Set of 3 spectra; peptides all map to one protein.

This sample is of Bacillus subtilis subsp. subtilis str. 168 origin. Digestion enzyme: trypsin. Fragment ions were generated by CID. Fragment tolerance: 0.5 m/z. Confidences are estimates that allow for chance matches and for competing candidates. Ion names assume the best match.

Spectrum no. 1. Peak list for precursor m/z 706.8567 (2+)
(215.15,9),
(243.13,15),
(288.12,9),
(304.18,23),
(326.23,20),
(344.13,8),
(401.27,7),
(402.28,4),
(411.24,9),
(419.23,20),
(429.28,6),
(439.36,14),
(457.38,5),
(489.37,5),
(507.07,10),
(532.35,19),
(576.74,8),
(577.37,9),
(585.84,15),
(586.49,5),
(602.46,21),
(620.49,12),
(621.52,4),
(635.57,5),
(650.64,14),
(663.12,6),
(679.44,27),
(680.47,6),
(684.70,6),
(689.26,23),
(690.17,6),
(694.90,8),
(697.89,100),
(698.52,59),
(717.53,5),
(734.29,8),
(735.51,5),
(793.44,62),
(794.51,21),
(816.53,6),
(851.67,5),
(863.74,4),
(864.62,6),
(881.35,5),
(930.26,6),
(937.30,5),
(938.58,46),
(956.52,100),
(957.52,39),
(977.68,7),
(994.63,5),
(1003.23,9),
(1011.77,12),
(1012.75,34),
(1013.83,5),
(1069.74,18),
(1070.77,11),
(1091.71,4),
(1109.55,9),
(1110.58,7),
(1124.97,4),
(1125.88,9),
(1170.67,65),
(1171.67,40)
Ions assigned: 697.89 [prec-H2O++]; 956.52 [y7]; 1170.67 [y9]; 793.44 [y6]; 1171.67 [y9 iso1]; 957.52 [y7 iso1]; 679.44 [y5]; 304.18 [y2]; 794.51 [y6 iso1]; 602.46 [b5-H2O]; 419.23 [y3]; 326.23 [b3-H2O]; 532.35 [y4]; 1069.74 [y8]; 243.13 [b2]; 585.84 [y9++]; 650.64 [y10++]; 439.36 [b4-H2O]; 620.49 [b5]; 1070.77 [y8 iso1]; 215.15 [a2]; 1109.55 [b9]; 734.29 [b6]; 344.13 [b3]; 977.68 [b8-NH3]; 401.27 [y3-H2O]; 1110.58 [b9 iso1]; 680.47 [y5 iso1]; 429.28 [a4]; 864.62 [b7-NH3]; 717.53 [b6-NH3]; 994.63 [b8]; 457.38 [b4]; 621.52 [b5 iso1]; 1091.71 [b9-H2O]
Interpretation: IETIYNFIDER, 99%

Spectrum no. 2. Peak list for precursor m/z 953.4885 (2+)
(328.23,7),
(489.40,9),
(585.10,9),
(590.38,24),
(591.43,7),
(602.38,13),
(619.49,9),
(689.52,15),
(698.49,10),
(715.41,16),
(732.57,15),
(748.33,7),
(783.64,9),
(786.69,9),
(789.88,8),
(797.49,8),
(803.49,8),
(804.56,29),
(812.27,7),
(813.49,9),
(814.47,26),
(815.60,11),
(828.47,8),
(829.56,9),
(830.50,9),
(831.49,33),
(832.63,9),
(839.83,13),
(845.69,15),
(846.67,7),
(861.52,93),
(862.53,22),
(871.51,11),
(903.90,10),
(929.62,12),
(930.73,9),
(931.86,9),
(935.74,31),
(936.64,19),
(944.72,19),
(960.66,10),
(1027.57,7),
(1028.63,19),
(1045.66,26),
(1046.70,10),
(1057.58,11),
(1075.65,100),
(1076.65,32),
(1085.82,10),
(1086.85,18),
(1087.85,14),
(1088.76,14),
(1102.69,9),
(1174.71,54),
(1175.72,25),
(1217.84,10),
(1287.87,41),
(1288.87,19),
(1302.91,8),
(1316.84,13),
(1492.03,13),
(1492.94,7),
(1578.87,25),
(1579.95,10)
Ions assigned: 1075.65 [y11]; 861.52 [y9]; 1174.71 [y12]; 1287.87 [y13]; 831.49 [b8]; 1076.65 [y11 iso1]; 804.56 [y8]; 1045.66 [b10]; 814.47 [b8-NH3]; 1578.87 [y16]; 1175.72 [y12 iso1]; 590.38 [y6]; 862.53 [y9 iso1]; 944.72 [prec-H2O++]; 1288.87 [y13 iso1]; 1028.63 [b10-NH3]; 715.41 [b7-NH3]; 732.57 [b7]; 689.52 [y7]; 602.38 [b6-NH3]; 1316.84 [b13]; 839.83 [y17++]; 1492.03 [y15]; 929.62 [b9-NH3]; 1057.58 [y11-H2O]; 815.60 [b8-NH3 iso1]; 1579.95 [y16 iso1]; 1046.70 [b10 iso1]; 960.66 [y10]; 619.49 [b6]; 813.49 [b8-H2O]; 1102.69 [b11]; 832.63 [b8 iso1]; 930.73 [b9-NH3 iso1]; 489.40 [y5]; 803.49 [a8]; 789.88 [y16++]; 1492.94 [y15 iso1]; 328.23 [b3]; 1027.57 [b10-H2O]
Interpretation: NNVSGFLVDVGDVTAATAR, 99%

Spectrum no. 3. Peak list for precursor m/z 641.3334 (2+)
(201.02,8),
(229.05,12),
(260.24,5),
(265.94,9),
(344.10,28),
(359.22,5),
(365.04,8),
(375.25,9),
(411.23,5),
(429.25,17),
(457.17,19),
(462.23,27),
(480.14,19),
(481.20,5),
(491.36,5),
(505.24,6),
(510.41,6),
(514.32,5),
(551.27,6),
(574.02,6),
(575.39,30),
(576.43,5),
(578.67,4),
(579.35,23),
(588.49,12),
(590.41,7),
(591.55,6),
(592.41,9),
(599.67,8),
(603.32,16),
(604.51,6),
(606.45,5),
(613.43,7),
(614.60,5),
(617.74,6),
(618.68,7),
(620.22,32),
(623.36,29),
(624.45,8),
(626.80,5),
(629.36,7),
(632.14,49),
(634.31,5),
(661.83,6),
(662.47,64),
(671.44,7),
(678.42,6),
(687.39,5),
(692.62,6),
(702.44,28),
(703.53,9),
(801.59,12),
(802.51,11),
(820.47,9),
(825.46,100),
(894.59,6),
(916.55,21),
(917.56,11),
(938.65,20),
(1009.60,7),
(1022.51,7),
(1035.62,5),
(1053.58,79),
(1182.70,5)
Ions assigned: 825.46 [y7]; 1053.58 [y9]; 662.47 [y6]; 632.14 [prec-H2O++]; 620.22 [b5]; 575.39 [y5]; 344.10 [b3]; 462.23 [y4]; 938.65 [y8]; 457.17 [b4]; 429.25 [a4]; 229.05 [b2]; 820.47 [b7]; 375.25 [y3]; 201.02 [a2]; 1022.51 [b9]; 1035.62 [y9-H2O]; 1182.70 [y10]; 576.43 [y5 iso1]; 260.24 [y2]
Interpretation: VEDLYSISDLK, 99%

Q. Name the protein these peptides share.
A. N-acetyl-alpha-D-glucosaminyl L-malate synthase (bshA, P42982).

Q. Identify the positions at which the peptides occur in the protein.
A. IETIYNFIDER (169-179), VEDLYSISDLK (266-276), NNVSGFLVDVGDVTAATAR (313-331).

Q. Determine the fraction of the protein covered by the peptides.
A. The protein has 377 residues and they cover 41 of them (11%).